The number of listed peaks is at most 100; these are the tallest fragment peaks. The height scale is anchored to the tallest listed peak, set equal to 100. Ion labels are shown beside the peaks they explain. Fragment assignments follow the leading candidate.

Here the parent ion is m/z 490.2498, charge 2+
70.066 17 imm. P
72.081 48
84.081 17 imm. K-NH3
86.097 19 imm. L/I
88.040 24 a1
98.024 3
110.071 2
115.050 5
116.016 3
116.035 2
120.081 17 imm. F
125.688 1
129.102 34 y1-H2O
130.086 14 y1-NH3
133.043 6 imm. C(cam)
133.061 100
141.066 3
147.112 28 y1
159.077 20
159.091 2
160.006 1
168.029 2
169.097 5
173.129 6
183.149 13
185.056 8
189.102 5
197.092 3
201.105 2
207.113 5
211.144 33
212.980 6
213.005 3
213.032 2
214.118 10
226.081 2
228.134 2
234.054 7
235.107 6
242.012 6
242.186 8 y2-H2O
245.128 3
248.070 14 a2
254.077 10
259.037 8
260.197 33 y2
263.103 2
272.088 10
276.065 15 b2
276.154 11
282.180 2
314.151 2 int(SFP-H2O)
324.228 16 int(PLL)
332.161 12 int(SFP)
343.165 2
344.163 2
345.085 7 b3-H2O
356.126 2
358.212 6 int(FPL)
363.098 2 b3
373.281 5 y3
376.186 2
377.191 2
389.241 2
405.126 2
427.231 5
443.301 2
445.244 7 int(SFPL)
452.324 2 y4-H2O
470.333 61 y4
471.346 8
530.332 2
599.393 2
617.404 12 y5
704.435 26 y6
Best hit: DC(cam)SFPLLK, very high
Molecular formula: C44H70N10O13S
Precursor error: +0.6 ppm
Intensity explained: 51%
Cleavages seen: 6 of 7
Precursor neutral mass: 978.485 Da

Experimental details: Material from Dreissena polymorpha was analysed. Proteins were subjected to digestion with trypsin. Run on Q Exactive HF.